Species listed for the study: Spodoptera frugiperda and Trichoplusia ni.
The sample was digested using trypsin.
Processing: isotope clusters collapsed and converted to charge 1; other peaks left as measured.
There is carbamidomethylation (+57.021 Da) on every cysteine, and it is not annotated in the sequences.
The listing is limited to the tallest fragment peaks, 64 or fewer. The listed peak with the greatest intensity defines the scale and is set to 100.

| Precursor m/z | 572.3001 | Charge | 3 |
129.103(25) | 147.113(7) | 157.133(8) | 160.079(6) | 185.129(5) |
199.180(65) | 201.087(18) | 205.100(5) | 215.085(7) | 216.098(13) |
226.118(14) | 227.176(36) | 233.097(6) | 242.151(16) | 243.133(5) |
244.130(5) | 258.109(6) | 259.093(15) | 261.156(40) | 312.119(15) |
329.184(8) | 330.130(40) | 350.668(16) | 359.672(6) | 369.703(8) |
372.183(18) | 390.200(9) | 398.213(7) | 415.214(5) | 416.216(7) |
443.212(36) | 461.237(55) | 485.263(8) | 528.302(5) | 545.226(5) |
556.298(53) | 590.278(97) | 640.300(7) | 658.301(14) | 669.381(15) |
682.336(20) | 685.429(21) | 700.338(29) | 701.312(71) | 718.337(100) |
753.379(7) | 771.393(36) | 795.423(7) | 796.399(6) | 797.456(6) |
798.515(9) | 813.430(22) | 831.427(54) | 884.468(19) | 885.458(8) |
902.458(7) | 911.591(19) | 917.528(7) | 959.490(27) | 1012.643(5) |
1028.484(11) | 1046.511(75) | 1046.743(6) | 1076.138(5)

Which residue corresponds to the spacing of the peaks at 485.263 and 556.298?
The separation is 71.035, consistent with alanine (A) at residue mass 71.037.

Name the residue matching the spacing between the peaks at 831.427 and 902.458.
gap=71.031; residue=alanine (A); residue mass=71.037

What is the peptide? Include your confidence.
IIEEAISGALQEAENK (99%)

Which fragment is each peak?
129.103: y1-H2O, 147.113: y1, 157.133: int. AI-CO, 185.129: int. AI, 199.180: a2, 201.087: int. EA, 216.098: int. SGA, 227.176: b2, 242.151: int. LQ, 243.133: int. IE, 244.130: y2-NH3, 258.109: int. QE, 259.093: int. EE, 261.156: y2, 312.119: int. EEA-H2O, 329.184: int. AISG, 330.130: int. EEA, 350.668: y6-H2O^2, 359.672: y6^2, 372.183: y3-H2O, 390.200: y3, 416.216: y7^2, 443.212: y8-NH3^2, 461.237: y4, 485.263: b4, 528.302: a5, 556.298: b5, 590.278: y5, 669.381: b6, 700.338: y6-H2O, 701.312: y6-NH3, 718.337: y6, 795.423: b8-H2O, 813.430: b8, 831.427: y7, 884.468: b9, 902.458: y8, 959.490: y9, 1046.511: y10

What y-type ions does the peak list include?
y1, y2, y3, y4, y5, y6, y7, y8, y9 and y10.